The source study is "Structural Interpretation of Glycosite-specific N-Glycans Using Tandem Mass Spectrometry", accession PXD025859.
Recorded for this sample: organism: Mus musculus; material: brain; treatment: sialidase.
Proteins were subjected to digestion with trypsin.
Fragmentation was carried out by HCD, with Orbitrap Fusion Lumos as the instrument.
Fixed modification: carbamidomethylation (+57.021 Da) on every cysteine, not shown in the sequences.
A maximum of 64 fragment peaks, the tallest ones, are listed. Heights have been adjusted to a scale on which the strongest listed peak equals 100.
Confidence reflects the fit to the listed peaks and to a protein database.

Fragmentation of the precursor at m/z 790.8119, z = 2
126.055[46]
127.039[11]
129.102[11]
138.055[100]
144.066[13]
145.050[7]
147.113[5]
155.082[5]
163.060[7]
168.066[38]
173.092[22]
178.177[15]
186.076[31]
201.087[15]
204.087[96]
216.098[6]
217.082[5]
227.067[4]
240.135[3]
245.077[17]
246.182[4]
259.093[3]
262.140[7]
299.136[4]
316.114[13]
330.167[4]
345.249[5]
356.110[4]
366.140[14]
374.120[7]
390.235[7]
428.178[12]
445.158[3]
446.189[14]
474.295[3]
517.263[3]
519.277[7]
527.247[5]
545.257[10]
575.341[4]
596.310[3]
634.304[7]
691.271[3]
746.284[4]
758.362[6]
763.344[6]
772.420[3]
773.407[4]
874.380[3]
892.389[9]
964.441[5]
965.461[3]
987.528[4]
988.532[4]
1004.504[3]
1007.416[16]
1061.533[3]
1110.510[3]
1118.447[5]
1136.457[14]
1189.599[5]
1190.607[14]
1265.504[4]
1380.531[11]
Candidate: AEDEEDEEDEKDK, 99%
Mods: none; Molecular formula: C61H93N15O34; Calculated monoisotopic mass: 1579.6009 Da; Explained intensity: 25%; Cleavages seen: 11 of 12; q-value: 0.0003; Protein match: Nuclear migration protein nudC (Nudc, O35685); Location: 145-157; Measured neutral mass: 1579.609 Da
Fragment assignments: y1-H2O 129.102 | y1 147.113 | a2 173.092 | b2 201.087 | y2 262.140 | b3 316.114 | internal EDE-H2O 356.110 | internal EDE 374.120 | y3 390.235 | b4 445.158 | y4 519.277 | y5 634.304 | y12-H2O++ 746.284 | y6 763.344 | y7-H2O 874.380 | y7 892.389 | y8 1007.416 | y9-H2O 1118.447 | y9 1136.457 | y10 1265.504 | y11 1380.531